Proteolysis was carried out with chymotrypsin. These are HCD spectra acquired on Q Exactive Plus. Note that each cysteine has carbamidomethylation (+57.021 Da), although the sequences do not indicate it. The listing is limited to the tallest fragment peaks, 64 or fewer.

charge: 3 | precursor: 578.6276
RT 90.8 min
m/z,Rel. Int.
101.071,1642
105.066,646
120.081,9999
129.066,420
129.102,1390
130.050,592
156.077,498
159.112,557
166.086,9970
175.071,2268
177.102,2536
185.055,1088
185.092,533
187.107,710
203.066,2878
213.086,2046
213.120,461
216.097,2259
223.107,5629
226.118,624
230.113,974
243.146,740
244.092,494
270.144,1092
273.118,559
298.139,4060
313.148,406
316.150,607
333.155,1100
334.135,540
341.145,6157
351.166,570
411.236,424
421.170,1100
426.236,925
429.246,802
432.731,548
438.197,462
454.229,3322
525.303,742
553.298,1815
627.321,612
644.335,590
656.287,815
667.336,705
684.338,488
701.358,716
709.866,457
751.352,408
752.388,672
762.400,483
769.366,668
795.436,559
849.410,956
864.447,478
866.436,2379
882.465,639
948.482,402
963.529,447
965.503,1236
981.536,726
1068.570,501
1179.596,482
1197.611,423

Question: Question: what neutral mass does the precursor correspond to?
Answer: The calculation (m/z − 1.00728) × 3 returns 1732.861 Da.

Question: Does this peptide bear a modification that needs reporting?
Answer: None.

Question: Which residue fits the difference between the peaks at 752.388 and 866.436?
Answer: A difference of 114.048 is observed; it matches asparagine (N), residue mass 114.043.

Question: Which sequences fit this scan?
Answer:
1) DSLPDQLVNKSVSQGF (prob. 99%)

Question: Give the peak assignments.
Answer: 166.086 [y1]; 223.107 [y2]; 351.166 [y3]; 438.197 [y4]; 752.388 [y7]; 866.436 [y8]; 965.503 [y9]; 709.866 [y13^2]; 203.066 [b2]; 316.150 [b3]; 656.287 [b6]; 769.366 [b7]; 1197.611 [b11]; 333.155 [y3-H2O]; 334.135 [y3-NH3]; 421.170 [y4-NH3]; 849.410 [y8-NH3]; 948.482 [y9-NH3]; 701.358 [y13-NH3^2]; 185.055 [b2-H2O]; 298.139 [b3-H2O]; 1179.596 [b11-H2O]; 175.071 [a2]; 159.112 [int(SV-CO)]; 185.092 [int(PD-CO)]; 187.107 [int(SV)]; 213.086 [int(PD)]; 216.097 [int(SQ)]; 243.146 [int(NK)]; 244.092 [int(DQ)]; 273.118 [int(SQG)]; 341.145 [int(PDQ)]; 429.246 [int(VNKS)]; 454.229 [int(LPDQ)]; 553.298 [int(PDQLV)]; 667.336 [int(PDQLVN)]; 101.071 [Imm-Q]; 120.081 [Imm-F]

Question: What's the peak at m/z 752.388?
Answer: At m/z 752.388 the ion is y7, which denotes the last 7 residues (KSVSQGF), charge 1+.

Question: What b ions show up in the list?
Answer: b2, b3, b6, b7 and b11.

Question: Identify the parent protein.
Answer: Septin-6 (SEPTIN6, Q14141), residues 26 to 41.